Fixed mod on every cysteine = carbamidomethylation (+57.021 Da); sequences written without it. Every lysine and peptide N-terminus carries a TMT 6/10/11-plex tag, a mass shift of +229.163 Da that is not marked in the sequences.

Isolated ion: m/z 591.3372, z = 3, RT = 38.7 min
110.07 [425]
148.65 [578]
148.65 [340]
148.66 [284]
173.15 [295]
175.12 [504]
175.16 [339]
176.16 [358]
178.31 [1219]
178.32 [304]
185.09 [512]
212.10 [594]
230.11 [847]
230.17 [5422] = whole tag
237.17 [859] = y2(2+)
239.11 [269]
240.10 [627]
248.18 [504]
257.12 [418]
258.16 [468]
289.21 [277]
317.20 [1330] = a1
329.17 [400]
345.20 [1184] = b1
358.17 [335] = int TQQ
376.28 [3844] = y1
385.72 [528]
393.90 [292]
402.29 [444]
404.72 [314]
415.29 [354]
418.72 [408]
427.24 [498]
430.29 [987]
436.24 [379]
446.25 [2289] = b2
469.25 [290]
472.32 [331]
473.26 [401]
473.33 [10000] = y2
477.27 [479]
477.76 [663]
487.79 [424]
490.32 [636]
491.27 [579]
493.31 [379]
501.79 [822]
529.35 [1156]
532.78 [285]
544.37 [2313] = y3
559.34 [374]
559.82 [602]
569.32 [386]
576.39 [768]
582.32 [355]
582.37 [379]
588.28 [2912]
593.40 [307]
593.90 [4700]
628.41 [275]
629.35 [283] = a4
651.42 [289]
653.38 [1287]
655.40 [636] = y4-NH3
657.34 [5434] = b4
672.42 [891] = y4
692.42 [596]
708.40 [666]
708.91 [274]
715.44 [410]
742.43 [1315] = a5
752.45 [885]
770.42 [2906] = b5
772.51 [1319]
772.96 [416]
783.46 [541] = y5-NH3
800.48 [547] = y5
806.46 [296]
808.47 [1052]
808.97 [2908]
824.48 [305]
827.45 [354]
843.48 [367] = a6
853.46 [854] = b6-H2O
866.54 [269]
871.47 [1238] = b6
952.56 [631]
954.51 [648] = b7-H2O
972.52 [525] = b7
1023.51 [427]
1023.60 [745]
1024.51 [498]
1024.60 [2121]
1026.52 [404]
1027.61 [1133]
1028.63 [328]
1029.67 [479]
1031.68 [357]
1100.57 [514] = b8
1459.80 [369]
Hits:
#1 DTPNLTTQQAPK, high
Modified residues: only the fixed ones
Formula: C71[13C]8H132N18[15N]2O25
Error: +0.9 ppm
Share of listed intensity explained: 47%
Cleavages seen: 10 of 11
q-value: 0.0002
Neutral mass: 1770.990 Da
Order taken from the database: P3-N4

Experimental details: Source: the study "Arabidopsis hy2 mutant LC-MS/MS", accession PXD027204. The sample was prepared from Arabidopsis thaliana. Experimental condition: strain: Col-4; material: seedlings; genotype: wild type; medium: half-strength Murashige and Skoog, 1% sucrose, agar; fraction: 5. Digested with trypsin. Run on Orbitrap Fusion Lumos, fragmented with HCD.